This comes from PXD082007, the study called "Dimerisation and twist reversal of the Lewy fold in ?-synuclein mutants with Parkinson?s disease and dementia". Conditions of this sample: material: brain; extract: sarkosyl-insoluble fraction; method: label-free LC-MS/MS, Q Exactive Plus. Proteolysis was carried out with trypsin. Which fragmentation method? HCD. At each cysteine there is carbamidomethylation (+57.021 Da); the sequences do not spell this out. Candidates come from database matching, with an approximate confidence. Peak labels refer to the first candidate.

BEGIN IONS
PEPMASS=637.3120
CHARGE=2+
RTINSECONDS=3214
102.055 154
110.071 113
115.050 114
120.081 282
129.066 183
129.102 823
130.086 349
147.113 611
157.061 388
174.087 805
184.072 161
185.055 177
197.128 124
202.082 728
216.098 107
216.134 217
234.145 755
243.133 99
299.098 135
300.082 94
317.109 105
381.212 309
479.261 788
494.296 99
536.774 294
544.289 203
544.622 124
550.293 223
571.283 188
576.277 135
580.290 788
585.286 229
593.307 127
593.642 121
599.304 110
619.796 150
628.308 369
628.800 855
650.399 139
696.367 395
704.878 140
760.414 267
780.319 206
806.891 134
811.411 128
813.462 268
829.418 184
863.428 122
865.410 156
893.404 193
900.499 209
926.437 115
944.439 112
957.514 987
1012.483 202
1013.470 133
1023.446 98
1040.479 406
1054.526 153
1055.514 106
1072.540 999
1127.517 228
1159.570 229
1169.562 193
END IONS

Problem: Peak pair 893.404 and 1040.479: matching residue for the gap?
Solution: A gap of 147.075 fits phenylalanine (F), residue mass 147.068.

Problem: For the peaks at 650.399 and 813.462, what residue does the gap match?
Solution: Gap of 163.063 observed, consistent with residue mass 163.063 for tyrosine (Y).

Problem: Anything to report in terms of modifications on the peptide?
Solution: No reportable modification.

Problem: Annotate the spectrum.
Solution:
y1 +K 147.113
y2 +S 234.145
y3 +F 381.212
y4 +I 494.296
y5 +R 650.399
y6 +Y 813.462
y7 +S 900.499
y8 +G 957.514
y8 2+ 479.261
y9 +D 1072.540
y9 2+ 536.774
y10 +S 1159.570
y10 2+ 580.290
b2 +NS 202.082
b3 +D 317.109
b7 780.319
b8 +I 893.404
b9 +F 1040.479
b10 +S 1127.517
y1-H2O 129.102
y1-NH3 130.086
y2-H2O 216.134
y9-H2O 1054.526
y9-NH3 1055.514
y10-H2O 2+ 571.283
b2-H2O 184.072
b2-NH3 185.055
b3-H2O 299.098
b3-NH3 300.082
b9-NH3 1023.446
a2 174.087
a8 865.410
a9 1012.483
precursor-H2O 2+ 628.308
precursor-NH3 2+ 628.800
imm(F) 120.081

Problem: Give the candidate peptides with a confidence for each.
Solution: NSDGSYRIFSK, 0.99

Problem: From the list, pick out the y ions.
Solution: y1, y2, y3, y4, y5, y6, y7, y8, y9 and y10.